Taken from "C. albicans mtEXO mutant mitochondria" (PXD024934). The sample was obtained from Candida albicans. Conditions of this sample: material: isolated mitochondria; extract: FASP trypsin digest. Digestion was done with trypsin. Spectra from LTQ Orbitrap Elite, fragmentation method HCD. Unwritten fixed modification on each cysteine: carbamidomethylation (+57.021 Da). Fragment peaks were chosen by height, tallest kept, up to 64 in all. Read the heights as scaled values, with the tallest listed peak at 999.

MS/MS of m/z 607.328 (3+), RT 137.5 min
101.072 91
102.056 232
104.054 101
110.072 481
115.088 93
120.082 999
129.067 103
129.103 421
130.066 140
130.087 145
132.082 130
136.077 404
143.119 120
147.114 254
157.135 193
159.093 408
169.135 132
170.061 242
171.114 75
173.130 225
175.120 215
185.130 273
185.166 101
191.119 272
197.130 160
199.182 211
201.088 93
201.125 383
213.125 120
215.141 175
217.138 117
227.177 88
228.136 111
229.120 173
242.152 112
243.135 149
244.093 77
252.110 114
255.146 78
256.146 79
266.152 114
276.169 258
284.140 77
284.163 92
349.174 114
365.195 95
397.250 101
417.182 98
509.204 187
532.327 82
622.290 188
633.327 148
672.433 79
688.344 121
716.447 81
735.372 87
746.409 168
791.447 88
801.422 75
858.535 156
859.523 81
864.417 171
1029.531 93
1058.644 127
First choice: NHLLEIAPWIEIDTR
Confidence: probable
PTMs: none
Intensity explained: 20%
Bonds covered: 7 of 14
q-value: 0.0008
Protein's organism: Candida albicans
Precursor neutral mass: 1818.962 Da
Residues the ladder does not order: N1-H2, L4-A7, P8-W9, E11-D13
Peak annotations:
101.072 91 ?
102.056 232 imm. E
104.054 101 ?
110.072 481 imm. H
115.088 93 ?
120.082 999 ?
129.067 103 ?
129.103 421 ?
130.066 140 ?
130.087 145 ?
132.082 130 ?
136.077 404 ?
143.119 120 ?
147.114 254 ?
157.135 193 ?
159.093 408 imm. W
169.135 132 ?
170.061 242 ?
171.114 75 ?
173.130 225 ?
175.120 215 y1+
185.130 273 ?
185.166 101 ?
191.119 272 ?
197.130 160 ?
199.182 211 ?
201.088 93 ?
201.125 383 ?
213.125 120 ?
215.141 175 ?
217.138 117 ?
227.177 88 ?
228.136 111 ?
229.120 173 ?
242.152 112 ?
243.135 149 ?
244.093 77 ?
252.110 114 b2+
255.146 78 ?
256.146 79 ?
266.152 114 ?
276.169 258 y2+
284.140 77 ?
284.163 92 ?
349.174 114 ?
365.195 95 b3+
397.250 101 ?
417.182 98 ?
509.204 187 ?
532.327 82 ?
622.290 188 ?
633.327 148 y5+
672.433 79 ?
688.344 121 ?
716.447 81 ?
735.372 87 ?
746.409 168 y6+
791.447 88 b7+
801.422 75 ?
858.535 156 ?
859.523 81 ?
864.417 171 ?
1029.531 93 ?
1058.644 127 ?